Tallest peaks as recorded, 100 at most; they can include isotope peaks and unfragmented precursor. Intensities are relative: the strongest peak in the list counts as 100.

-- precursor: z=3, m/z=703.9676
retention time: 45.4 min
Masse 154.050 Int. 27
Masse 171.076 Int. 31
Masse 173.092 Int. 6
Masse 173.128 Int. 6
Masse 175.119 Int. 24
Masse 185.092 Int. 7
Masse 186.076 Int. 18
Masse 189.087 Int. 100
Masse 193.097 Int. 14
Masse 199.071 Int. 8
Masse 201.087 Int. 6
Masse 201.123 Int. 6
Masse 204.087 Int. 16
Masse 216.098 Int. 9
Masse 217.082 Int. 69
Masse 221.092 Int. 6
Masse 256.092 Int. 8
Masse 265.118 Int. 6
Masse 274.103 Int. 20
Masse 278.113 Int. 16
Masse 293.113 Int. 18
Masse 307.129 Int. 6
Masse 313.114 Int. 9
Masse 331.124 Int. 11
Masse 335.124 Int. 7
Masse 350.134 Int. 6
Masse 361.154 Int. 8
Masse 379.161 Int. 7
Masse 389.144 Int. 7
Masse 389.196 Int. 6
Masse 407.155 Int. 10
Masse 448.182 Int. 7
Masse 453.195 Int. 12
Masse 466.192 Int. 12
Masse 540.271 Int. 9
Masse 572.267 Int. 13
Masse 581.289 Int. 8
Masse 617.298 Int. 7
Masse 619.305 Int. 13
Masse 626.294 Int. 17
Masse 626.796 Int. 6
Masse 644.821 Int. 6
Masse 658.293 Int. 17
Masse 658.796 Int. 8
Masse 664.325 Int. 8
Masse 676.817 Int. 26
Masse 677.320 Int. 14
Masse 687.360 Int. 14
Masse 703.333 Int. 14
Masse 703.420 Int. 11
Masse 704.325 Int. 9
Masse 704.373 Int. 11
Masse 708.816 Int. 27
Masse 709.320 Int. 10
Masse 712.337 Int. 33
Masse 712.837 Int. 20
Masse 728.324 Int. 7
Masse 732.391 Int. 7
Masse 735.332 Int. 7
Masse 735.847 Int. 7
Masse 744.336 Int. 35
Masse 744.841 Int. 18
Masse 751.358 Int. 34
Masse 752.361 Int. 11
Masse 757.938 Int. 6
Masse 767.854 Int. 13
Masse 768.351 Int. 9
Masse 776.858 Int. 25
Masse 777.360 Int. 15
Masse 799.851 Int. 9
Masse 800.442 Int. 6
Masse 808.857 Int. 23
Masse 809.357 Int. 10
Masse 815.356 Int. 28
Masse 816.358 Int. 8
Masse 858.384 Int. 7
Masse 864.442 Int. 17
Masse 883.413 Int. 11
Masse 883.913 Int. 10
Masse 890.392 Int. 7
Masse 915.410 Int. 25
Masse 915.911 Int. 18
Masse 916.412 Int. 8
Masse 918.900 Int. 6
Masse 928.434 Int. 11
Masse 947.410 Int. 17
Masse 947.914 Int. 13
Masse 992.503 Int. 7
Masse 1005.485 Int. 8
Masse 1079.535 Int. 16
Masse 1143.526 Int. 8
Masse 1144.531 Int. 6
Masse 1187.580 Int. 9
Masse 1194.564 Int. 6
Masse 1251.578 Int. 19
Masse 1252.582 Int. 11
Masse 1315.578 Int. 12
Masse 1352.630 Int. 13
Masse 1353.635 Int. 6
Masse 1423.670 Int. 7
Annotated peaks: 173.09 -> int AT; 173.13 -> int IS-CO; 175.12 -> y1+; 189.09 -> a2+; 193.10 -> int GY-CO; 199.07 -> b2-H2O+; 201.09 -> int EA; 201.12 -> int IS; 216.10 -> int SQ; 217.08 -> b2+; 221.09 -> int GY; 256.09 -> b3-H2O+; 265.12 -> int YE-CO; 274.10 -> b3+; 278.11 -> int GGY; 293.11 -> int YE; 313.11 -> b4-H2O+; 331.12 -> b4+; 350.13 -> int GYE; 389.20 -> y3-CH4SO+; 407.16 -> int EGGY; 453.20 -> y3+; 540.27 -> y9-CH4SO++; 572.27 -> y9++; 581.29 -> y4+; 626.29 -> y11-CH4SO++; 626.80 -> y11-CH4SO++ 13C; 658.29 -> y11++; 658.80 -> y11++ 13C; 664.33 -> y5-CH4SO+; 676.82 -> y12-CH4SO++; 677.32 -> y12-CH4SO++ 13C; 708.82 -> y12++; 709.32 -> y12++ 13C; 712.34 -> y13-CH4SO++; 712.84 -> y13-CH4SO++ 13C; 728.32 -> y5+; 735.33 -> y13-H2O++; 744.34 -> y13++; 744.84 -> y13++ 13C; 751.36 -> y6-CH4SO+; 752.36 -> y6-CH4SO+ 13C; 776.86 -> y14-CH4SO++; 777.36 -> y14-CH4SO++ 13C; 799.85 -> y14-H2O++; 808.86 -> y14++; 809.36 -> y14++ 13C; 815.36 -> y6+; 816.36 -> y6+ 13C; 858.38 -> y15-CH4SO++; 864.44 -> y7-CH4SO+; 890.39 -> y15++; 915.41 -> y17-CH4SO++; 915.91 -> y17-CH4SO++ 13C; 916.41 -> y17-CH4SO++ 13C2; 918.90 -> y16++; 928.43 -> y7+; 947.41 -> y17++; 947.91 -> y17++ 13C; 992.50 -> y8-CH4SO+; 1079.54 -> y9-CH4SO+; 1143.53 -> y9+; 1144.53 -> y9+ 13C; 1194.56 -> y10-CH4SO+; 1251.58 -> y11-CH4SO+; 1252.58 -> y11-CH4SO+ 13C; 1315.58 -> y11+; 1352.63 -> y12-CH4SO+; 1353.64 -> y12-CH4SO+ 13C; 1423.67 -> y13-CH4SO+
Ranking:
#1 SEGGYEATGDSQISM[Oxidation]KMM[Oxidation]R (85%)
#2 SEGGYEATGDSQISM[Oxidation]KM[Oxidation]MR (10%)
Same sequence; the site is what is uncertain.
Cleavages seen: 14 of 18; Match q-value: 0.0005; Precursor neutral mass: 2108.881 Da; Stretches of unproven order: S1-E2, G9-D10, S11-Q12, M17-M18

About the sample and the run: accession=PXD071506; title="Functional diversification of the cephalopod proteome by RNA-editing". Species in the dataset: Homo sapiens and Doryteuthis pealeii. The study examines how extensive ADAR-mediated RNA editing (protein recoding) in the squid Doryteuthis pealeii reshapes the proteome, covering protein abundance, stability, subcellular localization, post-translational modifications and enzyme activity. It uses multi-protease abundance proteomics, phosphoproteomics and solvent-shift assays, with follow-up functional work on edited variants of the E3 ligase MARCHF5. Proteolysis: trypsin. Instrument: Orbitrap Exploris 480 (fragmentation by HCD).